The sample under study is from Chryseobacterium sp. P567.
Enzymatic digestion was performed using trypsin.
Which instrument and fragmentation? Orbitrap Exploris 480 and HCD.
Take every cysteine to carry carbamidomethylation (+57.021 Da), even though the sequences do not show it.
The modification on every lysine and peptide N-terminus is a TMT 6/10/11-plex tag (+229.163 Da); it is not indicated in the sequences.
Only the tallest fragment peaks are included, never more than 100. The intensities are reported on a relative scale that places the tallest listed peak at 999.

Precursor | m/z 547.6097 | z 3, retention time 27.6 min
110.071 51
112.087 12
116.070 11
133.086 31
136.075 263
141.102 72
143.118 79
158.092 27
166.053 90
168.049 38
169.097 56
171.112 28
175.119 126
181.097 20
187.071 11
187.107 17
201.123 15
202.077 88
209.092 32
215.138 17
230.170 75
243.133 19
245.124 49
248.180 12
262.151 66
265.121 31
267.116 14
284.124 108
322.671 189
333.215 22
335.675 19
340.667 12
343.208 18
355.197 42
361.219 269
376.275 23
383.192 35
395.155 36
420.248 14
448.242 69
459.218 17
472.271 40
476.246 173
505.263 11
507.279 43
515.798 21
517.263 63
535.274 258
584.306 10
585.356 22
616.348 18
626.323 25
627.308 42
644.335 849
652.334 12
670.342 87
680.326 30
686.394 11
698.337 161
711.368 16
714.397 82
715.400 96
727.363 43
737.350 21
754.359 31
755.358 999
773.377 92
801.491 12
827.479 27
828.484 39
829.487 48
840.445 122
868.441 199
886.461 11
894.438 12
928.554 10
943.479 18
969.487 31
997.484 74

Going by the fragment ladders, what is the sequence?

With a charge of 3+, the precursor at m/z 547.6097 amounts to 1639.807 Da as a neutral molecule.

y ladder from the C-terminus, baseline water + proton = 19.018:
y1 175.119: +156.101 = R
y2 262.151: +87.032 = S
y3 361.219: +99.068 = V
y4 476.246: +115.027 = D
y6 644.335: +168.089 = perhaps A + P (order unknown)
y7 773.377: +129.042 = E
y8 886.461: +113.084 = L/I
y9 943.479: +57.018 = G
From the last y ion up to MH+: 697.34 = an unread stretch

b ions read from the N-terminal end; the starting point is a proton (1.007):
b2 448.242: +447.235 = perhaps A + M(+15.99), or M + S, after taking off the terminal +229.16 (order unknown)
b3 535.274: +87.032 = S
b4 698.337: +163.063 = Y
b5 755.358: +57.021 = G
b6 868.441: +113.083 = L/I
b7 997.484: +129.043 = E

Partial sequence: [447.235]SYGLE[168.089]DVSR. Each L may be isoleucine.

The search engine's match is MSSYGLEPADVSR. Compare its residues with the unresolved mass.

[TMT6plex]-MS accounts for the 447.235 gap (calc. 447.235).
PA accounts for the 168.089 gap (calc. 168.090).
The peptide's calculated mass is 1639.808 Da.

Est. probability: 0.99
Labelled peaks:
* 755.358 = b5
* 644.335 = y6
* 361.219 = y3
* 136.075 = Imm-Y
* 535.274 = b3
* 868.441 = b6
* 322.671 = y6++
* 476.246 = y4
* 698.337 = b4
* 175.119 = y1
* 840.445 = a6
* 284.124 = internal PAD
* 773.377 = y7
* 670.342 = a4
* 143.118 = internal GL-CO
* 230.170 = tag ion
* 997.484 = b7
* 141.102 = internal PA-CO
* 448.242 = b2
* 262.151 = y2
* 517.263 = b3-H2O
* 169.097 = internal PA
* 245.124 = y2-NH3
* 507.279 = a3
* 727.363 = a5
* 627.308 = y6-NH3
* 395.155 = internal SSYG
* 383.192 = internal PADV
* 969.487 = a7
* 680.326 = b4-H2O
* 171.112 = internal GL
* 158.092 = y1-NH3
* 626.323 = y6-H2O
* 333.215 = a1
* 737.350 = b5-H2O
* 243.133 = internal LE
* 343.208 = y3-H2O
* 943.479 = y9
* 187.107 = internal VS
* 215.138 = internal LE-CO
* 459.218 = y4-NH3
* 420.248 = a2
* 112.087 = Imm-R-NH3
* 187.071 = internal AD
* 886.461 = y8